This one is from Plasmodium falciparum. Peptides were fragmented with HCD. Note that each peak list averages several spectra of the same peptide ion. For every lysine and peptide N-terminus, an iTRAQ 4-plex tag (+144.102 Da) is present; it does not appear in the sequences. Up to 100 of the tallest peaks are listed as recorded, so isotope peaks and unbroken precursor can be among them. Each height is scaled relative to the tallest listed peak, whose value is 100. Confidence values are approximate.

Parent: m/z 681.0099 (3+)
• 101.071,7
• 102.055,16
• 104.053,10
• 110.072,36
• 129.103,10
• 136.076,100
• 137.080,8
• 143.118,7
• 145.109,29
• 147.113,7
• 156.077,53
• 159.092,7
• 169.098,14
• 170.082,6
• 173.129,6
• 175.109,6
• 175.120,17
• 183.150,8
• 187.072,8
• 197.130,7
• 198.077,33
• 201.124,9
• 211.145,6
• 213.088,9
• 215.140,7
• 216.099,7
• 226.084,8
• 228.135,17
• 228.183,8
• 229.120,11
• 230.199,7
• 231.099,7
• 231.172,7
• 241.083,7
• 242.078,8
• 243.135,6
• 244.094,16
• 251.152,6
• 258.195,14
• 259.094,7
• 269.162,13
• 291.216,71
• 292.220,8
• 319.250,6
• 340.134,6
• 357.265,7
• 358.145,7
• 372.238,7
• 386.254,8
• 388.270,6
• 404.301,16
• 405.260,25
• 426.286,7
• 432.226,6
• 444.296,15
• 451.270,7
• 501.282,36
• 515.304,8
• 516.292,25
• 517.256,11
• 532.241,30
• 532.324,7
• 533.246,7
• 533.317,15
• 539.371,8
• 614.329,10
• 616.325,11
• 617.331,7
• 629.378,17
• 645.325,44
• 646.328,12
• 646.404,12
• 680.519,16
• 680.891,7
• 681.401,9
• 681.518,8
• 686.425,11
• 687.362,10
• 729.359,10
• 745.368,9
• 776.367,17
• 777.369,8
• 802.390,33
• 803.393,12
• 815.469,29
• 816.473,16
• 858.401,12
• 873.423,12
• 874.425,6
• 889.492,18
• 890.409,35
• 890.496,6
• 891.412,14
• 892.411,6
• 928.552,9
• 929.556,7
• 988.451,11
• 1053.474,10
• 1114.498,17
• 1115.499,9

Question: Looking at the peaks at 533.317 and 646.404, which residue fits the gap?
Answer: Difference 113.087, in line with leucine or isoleucine (L/I) (residue mass 113.084).

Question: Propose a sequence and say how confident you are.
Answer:
#1 EEEIMNYVNEIQNK - secure

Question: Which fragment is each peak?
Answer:
- Q immonium, 101.071
- E immonium, 102.055
- M immonium, 104.053
- Y immonium, 136.076
- Y immonium iso1, 137.080
- whole tag, 145.109
- y1, 291.216
- y1 iso1, 292.220
- y2, 405.260
- y3-H2O, 515.304
- y3-NH3, 516.292
- b3, 532.241
- b3 iso1, 533.246
- y3, 533.317
- a4, 617.331
- y4-NH3, 629.378
- b4, 645.325
- b4 iso1, 646.328
- y4, 646.404
- b5, 776.367
- b5 iso1, 777.369
- y6, 889.492
- b6, 890.409
- y6 iso1, 890.496
- b6 iso1, 891.412
- b6 iso2, 892.411
- b7, 1053.474

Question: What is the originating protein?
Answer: GRIP and coiled-coil domain-containing protein (PF3D7_0305200, O97237), residues 564 to 577.